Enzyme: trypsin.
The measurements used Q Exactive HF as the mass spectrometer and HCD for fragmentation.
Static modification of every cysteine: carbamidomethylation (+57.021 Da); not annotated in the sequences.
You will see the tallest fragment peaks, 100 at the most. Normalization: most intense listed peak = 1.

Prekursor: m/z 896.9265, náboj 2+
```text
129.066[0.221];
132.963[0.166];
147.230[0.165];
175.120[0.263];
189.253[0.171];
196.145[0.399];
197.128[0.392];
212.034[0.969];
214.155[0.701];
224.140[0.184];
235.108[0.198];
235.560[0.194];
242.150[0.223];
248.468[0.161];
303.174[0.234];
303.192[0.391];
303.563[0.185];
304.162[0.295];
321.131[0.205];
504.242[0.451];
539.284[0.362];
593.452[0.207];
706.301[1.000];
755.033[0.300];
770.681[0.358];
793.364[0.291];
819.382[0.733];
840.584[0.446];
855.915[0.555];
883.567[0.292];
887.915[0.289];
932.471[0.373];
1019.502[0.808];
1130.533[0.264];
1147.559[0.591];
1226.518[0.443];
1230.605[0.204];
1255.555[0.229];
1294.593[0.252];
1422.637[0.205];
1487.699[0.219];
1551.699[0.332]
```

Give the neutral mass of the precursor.
1791.838 Da [(m/z − 1.00728) × 2].

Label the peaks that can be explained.
y1 = 175.120, y2 = 304.162, y4 = 504.242, y6 = 706.301, y7 = 819.382, y8 = 932.471, y9 = 1019.502, y10 = 1147.559, y11 = 1294.593, y13 = 1551.699, b2 = 242.150, y10-NH3 = 1130.533, y11-CH4SO = 1230.605, y13-CH4SO = 1487.699, b2-H2O = 224.140, a2 = 214.155, precursor-H2O(2+) = 887.915

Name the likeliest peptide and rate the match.
QIEQM(ox)QSLISDAEER
Estimated probability: 99%

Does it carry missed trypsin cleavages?
None present.